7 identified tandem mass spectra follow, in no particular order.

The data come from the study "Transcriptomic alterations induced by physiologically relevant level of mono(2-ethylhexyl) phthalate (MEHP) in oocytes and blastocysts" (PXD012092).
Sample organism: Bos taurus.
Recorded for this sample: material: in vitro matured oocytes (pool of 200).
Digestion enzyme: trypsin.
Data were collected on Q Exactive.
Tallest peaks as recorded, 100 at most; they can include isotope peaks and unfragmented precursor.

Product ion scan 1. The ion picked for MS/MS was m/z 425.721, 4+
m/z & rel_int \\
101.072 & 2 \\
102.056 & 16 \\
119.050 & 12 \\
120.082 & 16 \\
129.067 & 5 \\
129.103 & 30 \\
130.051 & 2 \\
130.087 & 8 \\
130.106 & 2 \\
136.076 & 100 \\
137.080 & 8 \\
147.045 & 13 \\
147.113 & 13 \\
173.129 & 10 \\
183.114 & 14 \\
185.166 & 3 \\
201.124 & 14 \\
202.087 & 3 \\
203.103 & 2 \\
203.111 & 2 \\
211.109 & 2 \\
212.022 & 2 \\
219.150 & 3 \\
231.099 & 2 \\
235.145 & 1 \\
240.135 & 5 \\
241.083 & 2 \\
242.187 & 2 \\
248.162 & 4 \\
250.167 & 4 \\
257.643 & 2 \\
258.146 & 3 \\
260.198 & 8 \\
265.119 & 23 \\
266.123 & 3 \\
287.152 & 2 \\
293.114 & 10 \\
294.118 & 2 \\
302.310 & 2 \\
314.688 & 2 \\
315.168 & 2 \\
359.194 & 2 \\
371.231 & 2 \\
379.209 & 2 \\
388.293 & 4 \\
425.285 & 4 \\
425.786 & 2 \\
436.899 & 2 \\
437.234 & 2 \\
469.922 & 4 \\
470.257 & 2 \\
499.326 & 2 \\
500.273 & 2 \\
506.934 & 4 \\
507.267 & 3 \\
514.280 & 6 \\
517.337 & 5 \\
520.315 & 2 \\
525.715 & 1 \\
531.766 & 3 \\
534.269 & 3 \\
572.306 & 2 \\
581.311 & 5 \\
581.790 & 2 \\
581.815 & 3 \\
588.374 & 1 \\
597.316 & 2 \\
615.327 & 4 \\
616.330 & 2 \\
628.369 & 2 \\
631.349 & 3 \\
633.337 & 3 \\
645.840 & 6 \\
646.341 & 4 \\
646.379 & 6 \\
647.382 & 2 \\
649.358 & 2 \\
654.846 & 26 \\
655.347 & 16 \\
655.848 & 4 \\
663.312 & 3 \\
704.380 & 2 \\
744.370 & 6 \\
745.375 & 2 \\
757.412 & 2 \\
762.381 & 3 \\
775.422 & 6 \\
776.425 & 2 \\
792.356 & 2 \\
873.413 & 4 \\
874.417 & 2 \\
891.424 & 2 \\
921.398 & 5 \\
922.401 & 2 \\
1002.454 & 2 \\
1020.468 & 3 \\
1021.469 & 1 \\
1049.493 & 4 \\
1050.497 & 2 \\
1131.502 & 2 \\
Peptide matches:
* YEVFRTEEEEKIK (99%)
Formula: C76H118N18O26 | Intensity explained: 66% | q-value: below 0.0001 | From protein: Ubiquitin carboxyl-terminal hydrolase isozyme L3 (UCHL3, Q2TBG8) | Location: 62-74 | Organism: Bos taurus
Fragment ions: immonium E (102.06), immonium F (120.08), y1-H2O (129.10), y1-NH3 (130.09), y1-H2O isotope (130.11), immonium Y (136.08), immonium Y isotope (137.08), y1 (147.11), TE-CO internal (203.10), TE internal (231.10), EK-H2O internal (240.14), y2-H2O (242.19), y4-H2O++ (250.17), EK internal (258.15), y2 (260.20), a2 (265.12), a2 isotope (266.12), b2 (293.11), b2 isotope (294.12), y5-H2O++ (314.69), EKI internal (371.23), y6-H2O++ (379.21), y3 (388.29), y10+++ (436.90), y10+++ isotope (437.23), y11+++ (469.92), y11+++ isotope (470.26), y4-H2O (499.33), EEKI internal (500.27), y4 (517.34), FRTE internal (534.27), y9-H2O++ (572.31), y9++ (581.31), y9++ isotope (581.82), y5-H2O (628.37), y10-H2O++ (645.84), y10-H2O++ isotope (646.34), y5 (646.38), y5 isotope (647.38), y10++ (654.85), y10++ isotope (655.35), y10++ 2nd isotope (655.85), y11++ (704.38), y6-H2O (757.41), y6 (775.42), y6 isotope (776.43)

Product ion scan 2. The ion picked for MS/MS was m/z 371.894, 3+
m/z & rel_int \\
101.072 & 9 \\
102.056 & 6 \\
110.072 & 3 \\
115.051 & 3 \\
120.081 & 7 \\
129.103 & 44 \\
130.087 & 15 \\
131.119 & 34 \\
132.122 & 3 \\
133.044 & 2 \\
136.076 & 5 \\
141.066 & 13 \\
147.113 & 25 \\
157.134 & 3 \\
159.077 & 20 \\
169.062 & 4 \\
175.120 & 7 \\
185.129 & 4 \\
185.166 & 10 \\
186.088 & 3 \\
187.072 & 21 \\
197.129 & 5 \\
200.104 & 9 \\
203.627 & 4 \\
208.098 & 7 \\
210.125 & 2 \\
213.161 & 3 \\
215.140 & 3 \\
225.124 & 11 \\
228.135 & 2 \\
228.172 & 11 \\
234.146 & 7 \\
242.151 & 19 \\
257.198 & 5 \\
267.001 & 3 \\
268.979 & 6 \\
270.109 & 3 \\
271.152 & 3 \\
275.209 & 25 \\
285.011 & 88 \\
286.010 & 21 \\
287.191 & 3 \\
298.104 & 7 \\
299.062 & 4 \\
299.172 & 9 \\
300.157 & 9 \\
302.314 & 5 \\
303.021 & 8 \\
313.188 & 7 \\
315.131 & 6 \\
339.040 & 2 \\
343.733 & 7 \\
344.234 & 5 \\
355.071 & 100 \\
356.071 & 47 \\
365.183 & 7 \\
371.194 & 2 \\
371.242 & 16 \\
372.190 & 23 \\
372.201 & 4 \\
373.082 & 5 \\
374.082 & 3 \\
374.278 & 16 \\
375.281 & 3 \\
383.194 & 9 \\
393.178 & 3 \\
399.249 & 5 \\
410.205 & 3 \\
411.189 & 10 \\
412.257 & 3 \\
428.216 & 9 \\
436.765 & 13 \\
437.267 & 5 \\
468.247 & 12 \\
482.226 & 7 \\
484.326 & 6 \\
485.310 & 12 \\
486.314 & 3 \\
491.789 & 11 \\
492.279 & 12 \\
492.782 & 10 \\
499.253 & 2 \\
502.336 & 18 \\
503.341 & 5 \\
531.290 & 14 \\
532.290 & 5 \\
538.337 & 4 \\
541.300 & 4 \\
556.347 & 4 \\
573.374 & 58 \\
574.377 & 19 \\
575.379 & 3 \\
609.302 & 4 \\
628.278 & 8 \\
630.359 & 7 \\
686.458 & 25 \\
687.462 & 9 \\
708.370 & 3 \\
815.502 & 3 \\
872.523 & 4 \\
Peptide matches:
* LQGEIAQVKK (99%)
Formula: C49H88N14O15 | Intensity explained: 43% | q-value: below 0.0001 | From protein: Keratin 2 (KRT2, G3MZ71) | Location: 406-415 | Organism: Bos taurus
Fragment ions: immonium Q (101.07), immonium E (102.06), y1-H2O (129.10), y1-NH3 (130.09), y1 (147.11), b2-NH3 (225.12), b2 (242.15), y2-H2O (257.20), y2 (275.21), y5++ (287.19), b3 (299.17), GEI internal (300.16), IAQ internal (313.19), QGE internal (315.13), y6++ (343.73), y6++ isotope (344.23), GEIA internal (371.19), y3 (374.28), y3 isotope (375.28), y7-H2O++ (399.25), b4-H2O (410.21), b4-NH3 (411.19), IAQV internal (412.26), b4 (428.22), y8++ (436.77), y8++ isotope (437.27), y4-H2O (484.33), y4-NH3 (485.31), y4-NH3 isotope (486.31), y9-H2O++ (491.79), y9-NH3++ (492.28), y9-NH3++ isotope (492.78), y4 (502.34), y4 isotope (503.34), b5 (541.30), y5-NH3 (556.35), y5 (573.37), y5 isotope (574.38), y5 2nd isotope (575.38), y6 (686.46), y6 isotope (687.46), y7 (815.50), y8 (872.52)

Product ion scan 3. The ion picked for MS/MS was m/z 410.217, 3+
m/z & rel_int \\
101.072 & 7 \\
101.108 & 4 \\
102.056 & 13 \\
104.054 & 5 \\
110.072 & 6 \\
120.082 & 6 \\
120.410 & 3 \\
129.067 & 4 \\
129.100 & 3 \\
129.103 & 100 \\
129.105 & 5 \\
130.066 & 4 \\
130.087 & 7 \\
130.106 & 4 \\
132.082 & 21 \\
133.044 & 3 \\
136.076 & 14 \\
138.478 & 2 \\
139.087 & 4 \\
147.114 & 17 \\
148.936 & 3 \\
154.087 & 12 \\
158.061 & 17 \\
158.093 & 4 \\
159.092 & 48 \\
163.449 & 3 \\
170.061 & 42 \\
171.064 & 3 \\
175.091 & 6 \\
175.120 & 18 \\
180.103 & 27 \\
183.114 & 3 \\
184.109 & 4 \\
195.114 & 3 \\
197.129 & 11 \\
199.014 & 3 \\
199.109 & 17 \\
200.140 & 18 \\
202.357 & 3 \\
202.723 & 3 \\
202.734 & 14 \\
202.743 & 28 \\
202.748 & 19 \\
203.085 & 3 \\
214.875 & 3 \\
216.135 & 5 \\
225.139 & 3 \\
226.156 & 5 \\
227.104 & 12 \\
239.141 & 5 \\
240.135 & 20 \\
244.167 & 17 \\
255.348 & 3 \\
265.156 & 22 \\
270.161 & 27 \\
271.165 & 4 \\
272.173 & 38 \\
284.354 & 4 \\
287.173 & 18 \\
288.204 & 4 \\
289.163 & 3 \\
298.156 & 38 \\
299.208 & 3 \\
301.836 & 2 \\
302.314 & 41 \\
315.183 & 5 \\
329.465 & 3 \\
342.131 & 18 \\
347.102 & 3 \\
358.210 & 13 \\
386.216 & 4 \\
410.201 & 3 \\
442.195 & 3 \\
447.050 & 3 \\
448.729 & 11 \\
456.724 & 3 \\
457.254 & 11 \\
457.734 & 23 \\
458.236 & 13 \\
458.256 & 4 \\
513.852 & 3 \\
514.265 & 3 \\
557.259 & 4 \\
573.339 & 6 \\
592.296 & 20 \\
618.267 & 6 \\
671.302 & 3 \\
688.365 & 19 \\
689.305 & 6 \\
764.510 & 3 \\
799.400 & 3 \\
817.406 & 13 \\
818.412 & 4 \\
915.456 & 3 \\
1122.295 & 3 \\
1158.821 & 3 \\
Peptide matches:
* WKPEDSKNPK (99%)
Formula: C55H85N15O17 | Intensity explained: 39% | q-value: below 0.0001 | From protein: Kynurenine/alpha-aminoadipate aminotransferase, mitochondrial (AADAT, Q5E9N4) | Location: 178-187 | Organism: Bos taurus
Fragment ions: immonium K (101.11), immonium E (102.06), y1-H2O (129.10), y1-NH3 (130.09), y1 (147.11), b2++ (158.09), immonium W (159.09), y2-H2O (226.16), y2 (244.17), y5++ (287.17), b2-NH3 (298.16), b2 (315.18), PED internal (342.13), y3 (358.21), y8-H2O++ (448.73), y8++ (457.73), y8++ isotope (458.24), PEDSK internal (557.26), y5 (573.34), PEDSKN internal (671.30), y6 (688.37), y7-H2O (799.40), y7 (817.41), y7 isotope (818.41)

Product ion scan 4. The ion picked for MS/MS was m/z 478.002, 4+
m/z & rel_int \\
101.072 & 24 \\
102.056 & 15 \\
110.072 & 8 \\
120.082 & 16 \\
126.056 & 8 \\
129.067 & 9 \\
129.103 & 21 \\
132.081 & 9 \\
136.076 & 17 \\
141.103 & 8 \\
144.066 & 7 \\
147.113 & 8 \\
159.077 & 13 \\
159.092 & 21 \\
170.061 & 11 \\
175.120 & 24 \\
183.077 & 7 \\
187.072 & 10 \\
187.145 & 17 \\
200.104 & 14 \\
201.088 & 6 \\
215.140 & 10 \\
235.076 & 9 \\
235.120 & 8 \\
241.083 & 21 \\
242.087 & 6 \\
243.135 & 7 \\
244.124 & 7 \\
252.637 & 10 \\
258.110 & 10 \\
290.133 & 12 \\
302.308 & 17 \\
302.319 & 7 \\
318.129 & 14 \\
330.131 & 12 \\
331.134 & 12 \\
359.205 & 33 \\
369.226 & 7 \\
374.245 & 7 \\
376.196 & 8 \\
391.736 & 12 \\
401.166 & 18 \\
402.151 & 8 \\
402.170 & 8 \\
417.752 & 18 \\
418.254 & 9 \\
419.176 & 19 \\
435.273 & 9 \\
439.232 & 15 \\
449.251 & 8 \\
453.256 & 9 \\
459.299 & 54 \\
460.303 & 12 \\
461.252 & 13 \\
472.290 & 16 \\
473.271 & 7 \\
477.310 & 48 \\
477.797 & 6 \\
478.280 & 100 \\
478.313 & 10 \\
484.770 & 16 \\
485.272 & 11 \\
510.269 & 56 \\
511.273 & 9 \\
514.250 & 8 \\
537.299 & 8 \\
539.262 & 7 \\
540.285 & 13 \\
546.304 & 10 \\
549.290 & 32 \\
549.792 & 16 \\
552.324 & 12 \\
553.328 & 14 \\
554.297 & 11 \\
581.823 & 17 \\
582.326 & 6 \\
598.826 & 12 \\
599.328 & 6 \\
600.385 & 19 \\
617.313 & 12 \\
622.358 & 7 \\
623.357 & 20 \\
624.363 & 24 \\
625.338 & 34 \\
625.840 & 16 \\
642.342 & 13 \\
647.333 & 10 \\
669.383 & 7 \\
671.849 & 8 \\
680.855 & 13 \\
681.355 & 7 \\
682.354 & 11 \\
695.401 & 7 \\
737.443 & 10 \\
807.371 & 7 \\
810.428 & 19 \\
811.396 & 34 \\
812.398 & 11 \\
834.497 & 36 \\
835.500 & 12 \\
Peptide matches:
* WMTIQSAEQPHKIPSR (99%)
Formula: C84H133N25O24S | Intensity explained: 30% | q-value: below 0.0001 | From protein: NADH dehydrogenase [ubiquinone] iron-sulfur protein 5 (NDUFS5, Q02379) | Location: 17-32 | Organism: Bos taurus
Fragment ions: immonium Q (101.07), immonium E (102.06), immonium H (110.07), immonium W (159.09), y1 (175.12), a2 (290.13), b2 (318.13), y3 (359.21), y6++ (369.23), b3-H2O (401.17), b3-H2O isotope (402.17), y7++ (417.75), y7++ isotope (418.25), b3 (419.18), y4 (472.29), y8-NH3++ (473.27), b4-H2O (514.25), y9-H2O++ (537.30), y9++ (546.30), y10++ (581.82), y10++ isotope (582.33), y5 (600.39), y11++ (625.34), y11++ isotope (625.84), y12-NH3++ (680.86), y12-NH3++ isotope (681.36), y6 (737.44), y7 (834.50), y7 isotope (835.50)

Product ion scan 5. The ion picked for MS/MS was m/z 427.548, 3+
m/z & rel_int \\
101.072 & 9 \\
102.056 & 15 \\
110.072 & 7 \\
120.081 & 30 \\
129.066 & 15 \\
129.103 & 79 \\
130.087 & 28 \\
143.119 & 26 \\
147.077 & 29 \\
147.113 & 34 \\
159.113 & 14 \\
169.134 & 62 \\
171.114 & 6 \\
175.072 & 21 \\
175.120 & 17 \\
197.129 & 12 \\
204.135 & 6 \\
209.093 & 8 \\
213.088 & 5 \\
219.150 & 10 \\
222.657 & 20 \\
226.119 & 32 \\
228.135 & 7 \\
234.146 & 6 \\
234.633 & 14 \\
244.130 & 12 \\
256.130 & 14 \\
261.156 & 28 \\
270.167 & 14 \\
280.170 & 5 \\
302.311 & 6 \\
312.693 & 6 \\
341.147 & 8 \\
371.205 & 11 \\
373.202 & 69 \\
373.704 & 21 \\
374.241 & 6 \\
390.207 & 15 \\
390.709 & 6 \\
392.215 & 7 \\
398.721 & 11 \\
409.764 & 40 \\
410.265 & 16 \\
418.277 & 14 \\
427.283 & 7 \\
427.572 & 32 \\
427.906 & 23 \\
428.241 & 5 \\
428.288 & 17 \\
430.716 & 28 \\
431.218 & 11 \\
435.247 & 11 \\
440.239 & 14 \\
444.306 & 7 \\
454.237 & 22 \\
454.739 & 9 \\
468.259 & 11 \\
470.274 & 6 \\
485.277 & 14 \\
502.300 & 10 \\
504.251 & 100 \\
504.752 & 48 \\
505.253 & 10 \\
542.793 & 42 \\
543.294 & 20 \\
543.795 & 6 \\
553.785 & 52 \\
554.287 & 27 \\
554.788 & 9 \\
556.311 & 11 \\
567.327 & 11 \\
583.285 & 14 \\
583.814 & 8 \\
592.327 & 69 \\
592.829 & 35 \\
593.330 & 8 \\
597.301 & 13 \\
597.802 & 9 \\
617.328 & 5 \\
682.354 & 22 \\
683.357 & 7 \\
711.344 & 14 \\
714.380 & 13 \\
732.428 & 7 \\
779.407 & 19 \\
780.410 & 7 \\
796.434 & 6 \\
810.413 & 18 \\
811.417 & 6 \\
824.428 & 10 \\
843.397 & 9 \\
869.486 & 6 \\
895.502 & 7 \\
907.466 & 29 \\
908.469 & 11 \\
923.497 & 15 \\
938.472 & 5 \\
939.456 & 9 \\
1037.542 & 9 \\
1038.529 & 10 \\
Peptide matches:
* SSVFDGEDLRR (99%)
Formula: C53H85N17O20 | Intensity explained: 32% | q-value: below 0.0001
Fragment ions: immonium E (102.06), immonium F (120.08), a2 (147.08), b2 (175.07), y1 (175.12), y3++ (222.66), b3-H2O (256.13), y4++ (280.17), y6++ (373.20), y6++ isotope (373.70), y7++ (430.72), y7++ isotope (431.22), y3 (444.31), y8++ (504.25), y8++ isotope (504.75), y8++ 2nd isotope (505.25), y9++ (553.79), y9++ isotope (554.29), y9++ 2nd isotope (554.79), y10++ (597.30), y10++ isotope (597.80), y7-NH3 (843.40)

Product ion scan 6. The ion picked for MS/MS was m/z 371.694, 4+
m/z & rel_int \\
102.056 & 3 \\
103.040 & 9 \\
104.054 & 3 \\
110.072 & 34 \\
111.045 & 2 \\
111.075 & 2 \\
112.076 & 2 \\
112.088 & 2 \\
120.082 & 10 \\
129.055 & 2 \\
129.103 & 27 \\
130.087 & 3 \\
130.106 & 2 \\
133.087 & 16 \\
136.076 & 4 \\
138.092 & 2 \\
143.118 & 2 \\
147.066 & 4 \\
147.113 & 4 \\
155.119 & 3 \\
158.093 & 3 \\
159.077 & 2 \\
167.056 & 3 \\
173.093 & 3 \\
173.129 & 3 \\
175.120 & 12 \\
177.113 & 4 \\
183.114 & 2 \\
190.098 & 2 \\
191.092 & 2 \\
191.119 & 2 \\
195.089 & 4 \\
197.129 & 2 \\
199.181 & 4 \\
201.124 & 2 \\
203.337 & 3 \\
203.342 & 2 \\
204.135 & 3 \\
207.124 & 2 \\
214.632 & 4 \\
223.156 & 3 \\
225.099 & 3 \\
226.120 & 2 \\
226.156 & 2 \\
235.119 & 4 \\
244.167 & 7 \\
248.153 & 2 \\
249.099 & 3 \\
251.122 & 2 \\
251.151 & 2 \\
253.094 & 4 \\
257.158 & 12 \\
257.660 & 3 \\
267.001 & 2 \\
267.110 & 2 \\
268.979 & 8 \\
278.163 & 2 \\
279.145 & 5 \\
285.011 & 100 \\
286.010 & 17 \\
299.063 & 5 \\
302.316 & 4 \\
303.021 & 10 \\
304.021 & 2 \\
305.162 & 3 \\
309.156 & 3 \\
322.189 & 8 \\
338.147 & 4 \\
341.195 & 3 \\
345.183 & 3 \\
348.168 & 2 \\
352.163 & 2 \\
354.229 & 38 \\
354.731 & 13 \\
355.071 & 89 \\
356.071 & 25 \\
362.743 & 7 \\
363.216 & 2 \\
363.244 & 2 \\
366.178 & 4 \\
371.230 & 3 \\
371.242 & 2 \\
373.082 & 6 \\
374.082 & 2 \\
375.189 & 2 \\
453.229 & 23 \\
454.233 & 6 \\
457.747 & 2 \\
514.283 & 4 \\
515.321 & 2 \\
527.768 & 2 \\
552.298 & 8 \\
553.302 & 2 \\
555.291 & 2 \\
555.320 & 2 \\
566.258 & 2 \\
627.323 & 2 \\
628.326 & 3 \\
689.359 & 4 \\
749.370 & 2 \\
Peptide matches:
* TKAEHLDHVMFR (99%)
Formula: C65H102N20O18S | Intensity explained: 18% | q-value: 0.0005 | From protein: Phosphoacetylglucosamine mutase (PGM3, A0A3Q1LUV2) | Location: 211-222 | Organism: Bos taurus
Fragment ions: immonium E (102.06), immonium M (104.05), immonium H (110.07), immonium H isotope (111.08), immonium R-NH3 (112.09), immonium F (120.08), y1-NH3 (158.09), y1 (175.12), y2-NH3 (305.16), y2 (322.19), y5++ (345.18), y3 (453.23), y3 isotope (454.23), y8++ (527.77), y4 (552.30), y4 isotope (553.30), y5 (689.36)

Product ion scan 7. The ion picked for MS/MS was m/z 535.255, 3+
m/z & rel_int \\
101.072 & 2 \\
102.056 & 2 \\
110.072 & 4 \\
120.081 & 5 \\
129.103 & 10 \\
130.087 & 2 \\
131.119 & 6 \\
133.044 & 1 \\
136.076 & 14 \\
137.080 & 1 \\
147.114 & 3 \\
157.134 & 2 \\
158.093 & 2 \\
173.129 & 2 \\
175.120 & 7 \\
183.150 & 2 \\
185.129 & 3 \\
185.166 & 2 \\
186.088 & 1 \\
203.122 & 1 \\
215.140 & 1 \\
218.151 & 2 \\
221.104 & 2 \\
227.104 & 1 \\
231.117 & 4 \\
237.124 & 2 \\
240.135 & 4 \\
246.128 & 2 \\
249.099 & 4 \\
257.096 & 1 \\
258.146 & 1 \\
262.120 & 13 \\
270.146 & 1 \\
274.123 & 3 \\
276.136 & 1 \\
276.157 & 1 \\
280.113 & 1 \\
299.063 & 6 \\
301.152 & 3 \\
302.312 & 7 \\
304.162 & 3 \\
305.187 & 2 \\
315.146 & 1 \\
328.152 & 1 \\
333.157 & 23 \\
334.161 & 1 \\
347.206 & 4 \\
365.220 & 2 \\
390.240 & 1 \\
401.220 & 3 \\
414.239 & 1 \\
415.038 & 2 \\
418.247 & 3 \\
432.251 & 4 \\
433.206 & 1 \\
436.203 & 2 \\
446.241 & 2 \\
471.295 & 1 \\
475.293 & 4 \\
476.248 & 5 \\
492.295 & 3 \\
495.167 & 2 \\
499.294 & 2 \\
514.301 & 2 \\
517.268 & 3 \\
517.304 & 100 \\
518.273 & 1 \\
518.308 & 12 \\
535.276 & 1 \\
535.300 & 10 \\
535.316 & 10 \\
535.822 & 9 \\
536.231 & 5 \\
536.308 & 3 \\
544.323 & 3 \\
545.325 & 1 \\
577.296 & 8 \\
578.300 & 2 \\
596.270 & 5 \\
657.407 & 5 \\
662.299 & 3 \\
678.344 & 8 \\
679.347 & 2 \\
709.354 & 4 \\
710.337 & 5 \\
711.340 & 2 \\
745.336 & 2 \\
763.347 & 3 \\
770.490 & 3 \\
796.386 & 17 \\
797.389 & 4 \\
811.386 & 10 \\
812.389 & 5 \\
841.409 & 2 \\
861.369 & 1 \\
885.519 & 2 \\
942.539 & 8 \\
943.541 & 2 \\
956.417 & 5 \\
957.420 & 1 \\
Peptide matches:
* KC(+57.02)FPETYTTEATR (99%)
Formula: C69H106N18O24S | Intensity explained: 15% | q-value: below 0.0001 | From protein: Bleomycin hydrolase (BLMH, A0AAA9S1Z8) | Location: 176-188 | Organism: Bos taurus
Fragment ions: immonium E (102.06), immonium F (120.08), immonium C(cam) (133.04), immonium Y (136.08), immonium Y isotope (137.08), y1-NH3 (158.09), y1 (175.12), y3 (347.21), b3 (436.20), y4 (476.25), y5 (577.30), y5 isotope (578.30), b5 (662.30), y6 (678.34), y6 isotope (679.35), b6-H2O (745.34), b6 (763.35), y7 (841.41)